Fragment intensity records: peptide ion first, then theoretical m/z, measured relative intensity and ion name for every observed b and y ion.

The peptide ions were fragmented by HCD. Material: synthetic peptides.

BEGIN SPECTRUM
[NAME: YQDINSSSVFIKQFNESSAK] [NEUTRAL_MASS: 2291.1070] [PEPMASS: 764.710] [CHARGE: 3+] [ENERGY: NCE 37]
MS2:
147.113   70 y(1)
218.150   33 y(2)
292.129   30 b(2)
305.182   36 y(3)
392.214   48 y(4)
519.764   13 y(9)++
521.257   17 y(5)
635.299   52 y(6)
649.841   19 y(11)++
782.368   60 y(7)
786.407   11 y(14)++
910.427   71 y(8)
1001.000   11 y(18)++
1038.521   100 y(9)
1151.605   41 y(10)
1298.674   54 y(11)
END SPECTRUM

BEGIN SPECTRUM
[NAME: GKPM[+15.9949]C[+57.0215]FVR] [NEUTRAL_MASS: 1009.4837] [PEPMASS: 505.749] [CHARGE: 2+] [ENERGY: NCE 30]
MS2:
175.119   6 y(1)
186.124   16 b(2)
274.187   1 y(2)
283.176   1 b(3)
364.665   1 y(5)++
413.191   100 y(6)++
421.256   2 y(3)
477.238   2 y(7)++
581.286   8 y(4)
728.322   6 y(5)
825.375   33 y(6)
836.379   1 b(7)
END SPECTRUM

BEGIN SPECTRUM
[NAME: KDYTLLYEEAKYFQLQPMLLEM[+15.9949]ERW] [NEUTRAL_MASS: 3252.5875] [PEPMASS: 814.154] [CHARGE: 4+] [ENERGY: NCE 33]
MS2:
205.097   34 y(1)
244.129   18 b(2)
361.198   23 y(2)
407.193   18 b(3)
440.205   14 y(6)++
449.239   6 b(7)++
490.241   25 y(3)
496.747   5 y(7)++
508.240   14 b(4)
578.282   5 b(9)++
598.298   8 b(14)+++
610.794   96 y(9)++
621.324   58 b(5)
637.276   28 y(4)
677.848   4 b(11)++
734.408   100 b(6)
759.380   27 b(12)++
766.319   69 y(5)
832.914   30 b(13)++
879.403   79 y(6)
896.943   52 b(14)++
897.472   99 b(7)
953.485   25 b(15)++
992.487   55 y(7)
1017.515   26 b(16)++
1026.514   25 b(8)
1123.527   13 y(8)
1155.557   16 b(9)
1220.580   81 y(9)
1226.594   14 b(10)
END SPECTRUM

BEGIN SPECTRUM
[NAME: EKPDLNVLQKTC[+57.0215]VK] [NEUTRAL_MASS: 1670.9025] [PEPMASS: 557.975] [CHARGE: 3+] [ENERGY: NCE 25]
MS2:
147.113   1 y(1)
246.181   1 y(2)
258.145   1 b(2)
318.181   1 y(5)++
349.179   1 b(6)++
382.210   1 y(6)++
398.714   1 b(7)++
406.212   1 y(3)
438.752   1 y(7)++
455.256   1 b(8)++
470.225   1 b(4)
488.286   1 y(8)++
507.260   2 y(4)
545.308   1 y(9)++
583.309   1 b(5)
601.850   4 y(10)++
635.354   2 y(5)
659.363   3 y(11)++
697.352   1 b(6)
707.890   100 y(12)++
713.872   1 b(12)++
763.406   4 b(13)++
763.413   4 y(6)
771.937   1 y(13)++
796.420   1 b(7)
876.497   3 y(7)
909.504   1 b(8)
975.566   1 y(8)
1037.563   1 b(9)
1089.609   1 y(9)
1202.693   1 y(10)
END SPECTRUM

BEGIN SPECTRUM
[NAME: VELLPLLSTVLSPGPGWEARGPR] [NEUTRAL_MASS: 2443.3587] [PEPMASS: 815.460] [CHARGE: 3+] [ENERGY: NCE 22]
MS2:
175.119   2 y(1)
229.118   43 b(2)
272.172   2 y(2)
342.202   83 b(3)
455.286   42 b(4)
552.339   2 b(5)
590.305   6 y(11)++
633.821   4 y(12)++
665.423   3 b(6)
685.374   3 y(6)
690.363   12 y(13)++
739.897   4 y(14)++
790.421   9 y(15)++
833.937   14 y(16)++
890.479   5 y(17)++
947.021   4 y(18)++
995.547   100 y(19)++
1052.089   9 y(20)++
1108.631   10 y(21)++
END SPECTRUM

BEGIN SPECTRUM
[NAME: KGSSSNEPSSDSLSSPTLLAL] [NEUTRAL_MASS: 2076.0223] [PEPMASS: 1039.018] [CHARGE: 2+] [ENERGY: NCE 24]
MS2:
132.102   1 y(1)
186.124   1 b(2)
203.139   6 y(2)
273.156   1 b(3)
316.223   11 y(3)
360.188   2 b(4)
429.307   6 y(4)
447.220   2 b(5)
530.355   1 y(5)
561.263   6 b(6)
582.244   2 b(12)++
627.408   48 y(6)
638.786   2 b(13)++
682.302   2 b(14)++
690.305   58 b(7)
714.440   12 y(7)
725.818   7 b(15)++
774.345   2 b(16)++
787.358   2 b(8)
801.472   6 y(8)
824.868   33 b(17)++
874.390   6 b(9)
881.411   58 b(18)++
914.556   1 y(9)
937.953   100 b(19)++
961.422   5 b(10)
973.471   70 b(20)++
1001.588   2 y(10)
1076.449   10 b(11)
1116.615   1 y(11)
1163.481   6 b(12)
1276.565   25 b(13)
1290.679   1 y(13)
1363.597   21 b(14)
1387.731   11 y(14)
1450.629   48 b(15)
1516.774   1 y(15)
1648.730   5 b(17)
1761.814   6 b(18)
1874.898   1 b(19)
END SPECTRUM

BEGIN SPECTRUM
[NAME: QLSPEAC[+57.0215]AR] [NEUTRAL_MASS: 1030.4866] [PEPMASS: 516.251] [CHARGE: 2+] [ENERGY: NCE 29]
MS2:
175.119   7 y(1)
242.150   28 b(2)
246.156   5 y(2)
329.182   15 b(3)
352.163   98 y(6)++
395.679   25 y(7)++
406.187   13 y(3)
452.221   1 y(8)++
477.224   32 y(4)
606.266   21 y(5)
703.319   100 y(6)
790.351   100 y(7)
857.382   1 b(8)
903.435   7 y(8)
END SPECTRUM

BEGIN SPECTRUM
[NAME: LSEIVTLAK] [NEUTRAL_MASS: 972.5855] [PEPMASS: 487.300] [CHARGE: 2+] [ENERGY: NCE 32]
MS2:
147.113   36 y(1)
201.123   90 b(2)
218.150   42 y(2)
266.179   3 y(5)++
330.166   36 b(3)
331.234   33 y(3)
432.282   68 y(4)
443.250   16 b(4)
531.350   74 y(5)
542.318   1 b(5)
643.366   6 b(6)
644.434   59 y(6)
773.477   73 y(7)
860.509   100 y(8)
END SPECTRUM